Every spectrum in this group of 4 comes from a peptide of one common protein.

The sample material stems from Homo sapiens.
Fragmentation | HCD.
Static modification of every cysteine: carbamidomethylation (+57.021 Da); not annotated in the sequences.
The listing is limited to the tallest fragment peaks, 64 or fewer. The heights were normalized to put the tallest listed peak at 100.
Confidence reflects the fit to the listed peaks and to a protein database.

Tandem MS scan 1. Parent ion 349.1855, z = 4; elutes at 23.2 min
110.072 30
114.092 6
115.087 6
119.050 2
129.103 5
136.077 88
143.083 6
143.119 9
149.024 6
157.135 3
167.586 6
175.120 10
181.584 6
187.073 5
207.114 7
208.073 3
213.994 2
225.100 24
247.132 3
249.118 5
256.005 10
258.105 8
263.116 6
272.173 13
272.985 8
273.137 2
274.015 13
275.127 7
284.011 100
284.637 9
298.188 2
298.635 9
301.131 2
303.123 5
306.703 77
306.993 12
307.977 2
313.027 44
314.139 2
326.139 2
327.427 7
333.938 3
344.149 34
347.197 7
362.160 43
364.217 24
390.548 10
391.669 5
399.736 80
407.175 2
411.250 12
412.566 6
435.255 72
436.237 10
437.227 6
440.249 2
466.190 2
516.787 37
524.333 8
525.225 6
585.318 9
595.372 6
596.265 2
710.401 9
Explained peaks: 175.12 = y1 +R, 272.17 = y2 +P, 306.70 = y5++ +AIR, 364.22 = y6++ +D, 399.74 = y7++ +A, 435.26 = y8++ +A, 516.79 = y9++ +Y, 585.32 = y10++ +H, 390.55 = y10+++, 436.24 = y11+++ +H, 327.43 = y11++++, 225.10 = b2 +SH, 362.16 = b3 +H, 181.58 = b3++, 525.23 = b4 +Y, 263.12 = b4++, 596.27 = b5 +A, 298.64 = b5++, 391.67 = b7++ +AD, 411.25 = y3-NH3, 524.33 = y4-NH3, 595.37 = y5-NH3, 298.19 = y5-NH3++, 710.40 = y6-NH3, 344.15 = b3-H2O, 115.09 = internal AA-CO, 143.08 = internal AA, 187.07 = internal AD, 247.13 = internal HH-CO, 273.14 = internal HY-CO, 275.13 = internal HH, 301.13 = internal HY, 110.07 = imm H, 136.08 = imm Y
Proposed peptides:
#1 SHHYAADAIRPR: firm

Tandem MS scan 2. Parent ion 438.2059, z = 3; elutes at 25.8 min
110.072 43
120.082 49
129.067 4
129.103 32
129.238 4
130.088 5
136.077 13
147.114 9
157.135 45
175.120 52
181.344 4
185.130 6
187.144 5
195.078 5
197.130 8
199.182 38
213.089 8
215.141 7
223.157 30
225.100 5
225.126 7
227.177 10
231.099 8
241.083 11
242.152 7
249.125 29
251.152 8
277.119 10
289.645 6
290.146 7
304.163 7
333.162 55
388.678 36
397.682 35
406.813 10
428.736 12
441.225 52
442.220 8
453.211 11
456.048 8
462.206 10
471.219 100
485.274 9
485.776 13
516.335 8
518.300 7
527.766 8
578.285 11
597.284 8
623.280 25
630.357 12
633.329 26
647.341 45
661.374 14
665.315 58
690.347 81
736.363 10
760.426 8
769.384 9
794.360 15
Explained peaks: 175.12 = y1 +R, 304.16 = y2 +E, 441.23 = y3 +H, 578.29 = y4 +H, 289.65 = y4++, 665.32 = y5 +S, 333.16 = y5++, 794.36 = y6 +E, 397.68 = y6++, 471.22 = y7++ +F, 527.77 = y8++ +I, 388.68 = y6-H2O++, 241.08 = b2-H2O, 231.10 = a2, 225.10 = internal SH, 249.13 = internal FE-CO, 277.12 = internal FE, 110.07 = imm H, 120.08 = imm F
Proposed peptides:
#1 EEIFESHHER: firm

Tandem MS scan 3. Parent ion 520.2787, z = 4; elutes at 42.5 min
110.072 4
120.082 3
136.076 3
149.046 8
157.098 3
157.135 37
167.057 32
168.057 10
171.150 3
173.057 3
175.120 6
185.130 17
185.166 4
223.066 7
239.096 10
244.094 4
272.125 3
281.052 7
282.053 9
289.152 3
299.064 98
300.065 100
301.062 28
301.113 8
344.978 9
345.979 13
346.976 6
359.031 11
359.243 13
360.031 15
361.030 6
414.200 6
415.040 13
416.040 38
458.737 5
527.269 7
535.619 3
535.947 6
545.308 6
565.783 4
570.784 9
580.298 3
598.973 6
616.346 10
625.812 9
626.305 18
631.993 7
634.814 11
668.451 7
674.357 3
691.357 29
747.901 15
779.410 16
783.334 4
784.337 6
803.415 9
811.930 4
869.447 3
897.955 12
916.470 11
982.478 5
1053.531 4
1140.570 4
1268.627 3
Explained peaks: 175.12 = y1 +R, 359.24 = y3 +AI, 545.31 = y5 +AD, 616.35 = y6 +A, 779.41 = y7 +Y, 916.47 = y8 +H, 458.74 = y8++, 1053.53 = y9 +H, 527.27 = y9++, 1140.57 = y10 +S, 570.78 = y10++, 1268.63 = y11 +Q, 634.81 = y11++, 691.36 = y12++ +I, 747.90 = y13++ +L, 811.93 = y14++ +Q, 869.45 = y15++ +D, 897.96 = y16++ +G, 598.97 = y16+++, 631.99 = y17+++ +V, 185.13 = b2 +AL, 535.62 = b15+++, 625.81 = y11-H2O++, 626.31 = y11-NH3++, 803.42 = y14-NH3++, 157.14 = a2, 272.13 = internal VGD, 414.20 = internal GDQL, 110.07 = imm H, 136.08 = imm Y
Proposed peptides:
#1 ALVGDQLIQSHHYAADAIR: firm

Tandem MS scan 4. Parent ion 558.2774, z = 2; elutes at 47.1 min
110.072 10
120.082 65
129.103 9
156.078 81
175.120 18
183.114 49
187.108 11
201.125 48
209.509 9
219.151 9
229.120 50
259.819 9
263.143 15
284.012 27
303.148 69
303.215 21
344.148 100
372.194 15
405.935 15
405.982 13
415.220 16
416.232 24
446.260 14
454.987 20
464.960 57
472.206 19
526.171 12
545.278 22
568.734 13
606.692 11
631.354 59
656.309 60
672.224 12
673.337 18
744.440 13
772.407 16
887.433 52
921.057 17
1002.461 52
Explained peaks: 156.08 = y1 +H, 303.15 = y2 +F, 416.23 = y3 +I, 545.28 = y4 +E, 673.34 = y5 +Q, 772.41 = y6 +V, 887.43 = y7 +D, 1002.46 = y8 +D, 229.12 = b2 +LD, 344.15 = b3 +D, 656.31 = y5-NH3, 201.13 = a2, 472.21 = internal DVQE, 110.07 = imm H, 120.08 = imm F
Proposed peptides:
#1 LDDVQEIFH: firm

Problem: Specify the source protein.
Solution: Probable guanine nucleotide exchange factor MCF2L2 (MCF2L2, Q86YR7).

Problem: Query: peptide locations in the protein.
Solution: ALVGDQLIQSHHYAADAIR (381-399), SHHYAADAIRPR (390-401), LDDVQEIFH (509-517), EEIFESHHER (594-603).

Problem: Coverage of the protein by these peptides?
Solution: They cover 40 of 1114 residues (4%).